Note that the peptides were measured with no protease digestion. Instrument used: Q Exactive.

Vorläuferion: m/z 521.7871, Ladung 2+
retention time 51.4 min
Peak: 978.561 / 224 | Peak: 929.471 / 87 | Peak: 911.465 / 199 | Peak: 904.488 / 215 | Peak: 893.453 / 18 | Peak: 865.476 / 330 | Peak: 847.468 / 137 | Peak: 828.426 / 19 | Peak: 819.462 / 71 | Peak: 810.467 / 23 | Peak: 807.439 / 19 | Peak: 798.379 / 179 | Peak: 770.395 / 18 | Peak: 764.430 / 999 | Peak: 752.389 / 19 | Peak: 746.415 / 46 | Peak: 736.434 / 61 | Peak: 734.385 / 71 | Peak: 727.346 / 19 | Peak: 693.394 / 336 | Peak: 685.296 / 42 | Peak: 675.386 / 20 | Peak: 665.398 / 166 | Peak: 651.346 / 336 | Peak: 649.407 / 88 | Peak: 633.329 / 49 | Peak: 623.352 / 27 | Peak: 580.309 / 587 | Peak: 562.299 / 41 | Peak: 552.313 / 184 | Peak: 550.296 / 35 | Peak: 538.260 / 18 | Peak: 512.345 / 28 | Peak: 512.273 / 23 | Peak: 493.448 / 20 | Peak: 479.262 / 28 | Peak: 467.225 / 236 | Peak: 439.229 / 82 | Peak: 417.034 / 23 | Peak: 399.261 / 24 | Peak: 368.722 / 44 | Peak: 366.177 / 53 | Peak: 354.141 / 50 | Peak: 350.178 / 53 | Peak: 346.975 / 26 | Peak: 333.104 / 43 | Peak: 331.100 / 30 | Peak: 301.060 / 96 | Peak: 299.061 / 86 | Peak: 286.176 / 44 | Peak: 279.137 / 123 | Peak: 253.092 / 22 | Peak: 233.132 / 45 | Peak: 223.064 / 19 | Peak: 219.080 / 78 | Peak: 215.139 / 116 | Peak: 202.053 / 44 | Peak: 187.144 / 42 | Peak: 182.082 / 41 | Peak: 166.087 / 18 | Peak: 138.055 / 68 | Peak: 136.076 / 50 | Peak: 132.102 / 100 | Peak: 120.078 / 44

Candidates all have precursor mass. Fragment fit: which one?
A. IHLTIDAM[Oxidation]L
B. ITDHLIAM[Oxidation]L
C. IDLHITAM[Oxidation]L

Final answer: B, ITDHLIAM[Oxidation]L. Matched fragment ions of the b and y series: 7 for A, 11 for B and 8 for C.

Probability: 99%
Identified fragments:
* 132.102 = y1 +L
* 279.137 = y2 +M[Oxidation]
* 350.178 = y3 +A
* 828.426 = y7
* 929.471 = y8 +T
* 215.139 = b2 +IT
* 467.225 = b4 +DH
* 580.309 = b5 +L
* 693.394 = b6 +I
* 764.430 = b7 +A
* 911.465 = b8 +M[Oxidation]
* 286.176 = y3-CH4SO
* 399.261 = y4-CH4SO
* 512.345 = y5-CH4SO
* 649.407 = y6-CH4SO
* 865.476 = y8-CH4SO
* 562.299 = b5-H2O
* 675.386 = b6-H2O
* 746.415 = b7-H2O
* 847.468 = b8-CH4SO
* 893.453 = b8-H2O
* 187.144 = a2
* 439.229 = a4
* 552.313 = a5
* 665.398 = a6
* 736.434 = a7
* 219.080 = internal AM[Oxidation]
* 253.092 = internal DH
* 354.141 = internal TDH
* 366.177 = internal DHL
* 479.262 = internal DHLI